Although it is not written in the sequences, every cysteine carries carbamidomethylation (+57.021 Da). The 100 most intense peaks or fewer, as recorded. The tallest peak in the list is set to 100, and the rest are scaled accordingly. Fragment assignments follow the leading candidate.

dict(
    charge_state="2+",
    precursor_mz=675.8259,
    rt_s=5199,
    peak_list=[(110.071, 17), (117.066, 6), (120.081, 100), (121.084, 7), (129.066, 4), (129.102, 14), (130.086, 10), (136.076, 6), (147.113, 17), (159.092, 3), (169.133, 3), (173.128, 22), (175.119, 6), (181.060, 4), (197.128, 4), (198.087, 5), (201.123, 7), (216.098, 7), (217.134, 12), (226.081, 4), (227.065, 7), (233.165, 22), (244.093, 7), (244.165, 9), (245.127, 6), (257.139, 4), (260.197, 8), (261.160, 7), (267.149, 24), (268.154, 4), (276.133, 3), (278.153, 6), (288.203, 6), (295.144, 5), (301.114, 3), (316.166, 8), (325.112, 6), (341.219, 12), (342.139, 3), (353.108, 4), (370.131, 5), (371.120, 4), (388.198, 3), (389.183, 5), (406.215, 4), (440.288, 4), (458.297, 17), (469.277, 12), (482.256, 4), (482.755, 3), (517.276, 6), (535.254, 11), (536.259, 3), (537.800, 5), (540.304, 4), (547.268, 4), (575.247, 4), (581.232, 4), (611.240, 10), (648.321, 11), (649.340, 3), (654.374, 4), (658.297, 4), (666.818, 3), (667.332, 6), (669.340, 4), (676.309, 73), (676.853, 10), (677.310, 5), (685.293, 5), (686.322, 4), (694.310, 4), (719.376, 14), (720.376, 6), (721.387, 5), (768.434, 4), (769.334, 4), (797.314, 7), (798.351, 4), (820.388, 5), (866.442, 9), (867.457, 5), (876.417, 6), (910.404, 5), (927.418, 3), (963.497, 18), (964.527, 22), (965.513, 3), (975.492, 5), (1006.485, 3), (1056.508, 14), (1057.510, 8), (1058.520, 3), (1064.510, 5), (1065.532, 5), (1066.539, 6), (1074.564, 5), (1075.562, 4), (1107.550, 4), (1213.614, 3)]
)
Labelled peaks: {"147.113": "y1 +K", "278.153": "y2 +M", "406.215": "y3 +Q", "535.254": "y4 +E", "719.376": "y6 +AI", "866.442": "y7 +F", "963.497": "y8 +P", "482.256": "y8²⁺", "1107.550": "y10 +GS", "244.093": "b2 +QD", "301.114": "b3 +G", "129.102": "y1-H2O", "130.086": "y1-NH3", "388.198": "y3-H2O", "389.183": "y3-NH3", "226.081": "b2-H2O", "227.065": "b2-NH3", "370.131": "b4-H2O", "371.120": "b4-NH3", "685.293": "b7-H2O", "927.418": "b9-H2O", "216.098": "a2", "666.818": "precursor-H2O²⁺", "316.166": "PFA internal", "120.081": "immonium F", "121.084": "immonium F+i", "482.755": "y8²⁺+i", "536.259": "y4+i", "720.376": "y6+i"}
ID: QDGSPFAIEQMK
ID confidence: strong
PTMs: none; Elemental formula: C58H91N15O20S; Theoretical neutral mass: 1349.6286 Da; Error: +6.4 ppm; Intensity explained: 35%; Bond coverage: 9 of 11; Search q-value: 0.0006; Protein: 3-hydroxyisobutyryl-CoA hydrolase, mitochondrial (Hibch, Q8QZS1); Species: Mus musculus; Order not fixed by the main ion series: Q1-D2, A7-I8

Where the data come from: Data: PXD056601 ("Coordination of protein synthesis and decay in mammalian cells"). Source organism: Mus musculus. Cleavage enzyme: trypsin. Mass spectrometer Orbitrap Exploris 480, fragmentation HCD.